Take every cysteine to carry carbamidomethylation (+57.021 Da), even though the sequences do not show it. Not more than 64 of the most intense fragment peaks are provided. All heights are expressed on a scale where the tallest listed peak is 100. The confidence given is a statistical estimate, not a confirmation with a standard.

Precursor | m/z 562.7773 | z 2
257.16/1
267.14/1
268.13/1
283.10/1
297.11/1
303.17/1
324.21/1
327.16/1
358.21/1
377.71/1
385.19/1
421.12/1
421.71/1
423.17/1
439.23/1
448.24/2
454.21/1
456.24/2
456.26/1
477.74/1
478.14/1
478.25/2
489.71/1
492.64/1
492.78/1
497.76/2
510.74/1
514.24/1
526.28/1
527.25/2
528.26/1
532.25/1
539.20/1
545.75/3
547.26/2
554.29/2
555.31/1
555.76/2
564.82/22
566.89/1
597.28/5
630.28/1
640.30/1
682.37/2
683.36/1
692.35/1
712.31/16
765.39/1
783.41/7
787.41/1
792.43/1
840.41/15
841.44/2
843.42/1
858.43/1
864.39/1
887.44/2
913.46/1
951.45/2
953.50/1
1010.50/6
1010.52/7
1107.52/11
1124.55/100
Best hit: NGLKDCYVR - 0.99
Theoretical neutral mass: 1123.5444 Da
Intensity explained: 55%
Cleavages seen: 5 of 8
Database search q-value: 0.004
Taxon: Caulobacter vibrioides
Precursor neutral mass: 1123.540 Da
Stretches of unproven order: C6-R9
Labelled peaks:
257.16/1 "a3"
267.14/1 "unknown"
268.13/1 "b3-NH3"
283.10/1 "unknown"
297.11/1 "unknown"
303.17/1 "unknown"
324.21/1 "unknown"
327.16/1 "unknown"
358.21/1 "unknown"
377.71/1 "unknown"
385.19/1 "unknown"
421.12/1 "unknown"
421.71/1 "unknown"
423.17/1 "unknown"
439.23/1 "unknown"
448.24/2 "unknown"
454.21/1 "unknown"
456.24/2 "unknown"
456.26/1 "unknown"
477.74/1 "unknown"
478.14/1 "unknown"
478.25/2 "unknown"
489.71/1 "unknown"
492.64/1 "unknown"
492.78/1 "unknown"
497.76/2 "unknown"
510.74/1 "unknown"
514.24/1 "unknown"
526.28/1 "unknown"
527.25/2 "unknown"
528.26/1 "unknown"
532.25/1 "unknown"
539.20/1 "unknown"
545.75/3 "unknown"
547.26/2 "unknown"
554.29/2 "unknown"
555.31/1 "unknown"
555.76/2 "unknown"
564.82/22 "unknown"
566.89/1 "unknown"
597.28/5 "y4"
630.28/1 "unknown"
640.30/1 "unknown"
682.37/2 "unknown"
683.36/1 "unknown"
692.35/1 "unknown"
712.31/16 "y5"
765.39/1 "unknown"
783.41/7 "unknown"
787.41/1 "unknown"
792.43/1 "unknown"
840.41/15 "y6"
841.44/2 "unknown"
843.42/1 "unknown"
858.43/1 "unknown"
864.39/1 "unknown"
887.44/2 "unknown"
913.46/1 "unknown"
951.45/2 "unknown"
953.50/1 "y7"
1010.50/6 "y8"
1010.52/7 "unknown"
1107.52/11 "unknown"
1124.55/100 "prec"

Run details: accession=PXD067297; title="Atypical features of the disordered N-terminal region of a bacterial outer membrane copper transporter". The sample was sourced from Caulobacter vibrioides NA1000. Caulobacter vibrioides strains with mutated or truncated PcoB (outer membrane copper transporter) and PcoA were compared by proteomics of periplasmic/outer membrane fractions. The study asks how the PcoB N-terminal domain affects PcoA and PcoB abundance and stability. Experimental condition: strain: NA1000; medium: PYE. Digest: trypsin. MS used: timsTOF Pro.